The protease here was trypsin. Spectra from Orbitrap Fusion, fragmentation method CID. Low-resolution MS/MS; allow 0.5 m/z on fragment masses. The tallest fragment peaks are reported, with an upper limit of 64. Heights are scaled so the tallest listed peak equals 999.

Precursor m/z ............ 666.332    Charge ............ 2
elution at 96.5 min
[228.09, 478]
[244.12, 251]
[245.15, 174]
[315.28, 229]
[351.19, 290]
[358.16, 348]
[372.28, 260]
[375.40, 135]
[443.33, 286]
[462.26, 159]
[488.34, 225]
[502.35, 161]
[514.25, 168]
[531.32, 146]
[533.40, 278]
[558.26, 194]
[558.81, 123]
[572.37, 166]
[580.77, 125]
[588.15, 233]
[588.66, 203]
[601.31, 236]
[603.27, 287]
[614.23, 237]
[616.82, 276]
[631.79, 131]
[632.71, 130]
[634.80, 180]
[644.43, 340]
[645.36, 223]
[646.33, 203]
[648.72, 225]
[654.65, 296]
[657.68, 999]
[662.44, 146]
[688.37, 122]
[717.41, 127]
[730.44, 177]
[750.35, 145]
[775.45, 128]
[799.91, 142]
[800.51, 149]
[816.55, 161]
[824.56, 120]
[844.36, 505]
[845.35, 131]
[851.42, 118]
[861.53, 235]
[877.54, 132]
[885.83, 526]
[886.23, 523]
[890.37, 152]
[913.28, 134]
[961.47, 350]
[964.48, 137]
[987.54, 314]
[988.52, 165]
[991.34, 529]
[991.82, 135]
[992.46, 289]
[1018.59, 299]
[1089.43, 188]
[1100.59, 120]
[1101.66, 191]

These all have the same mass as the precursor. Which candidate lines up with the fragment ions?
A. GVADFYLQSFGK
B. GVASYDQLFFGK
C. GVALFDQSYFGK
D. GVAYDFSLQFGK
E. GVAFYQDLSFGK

GVALFDQSYFGK, candidate C. Count of matched b and y ions: 3 for A, 4 for B, 9 for C, 3 for D and 4 for E.

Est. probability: 0.99
Ions assigned: precursor-H2O²⁺ at 657.68, y8 at 991.34, y7 at 844.36, b3 at 228.09, y3 at 351.19, b6 at 603.27, y5 at 601.31, b5 at 488.34, y4 at 514.25, b9-NH3 at 964.48, y7 M+1 at 845.35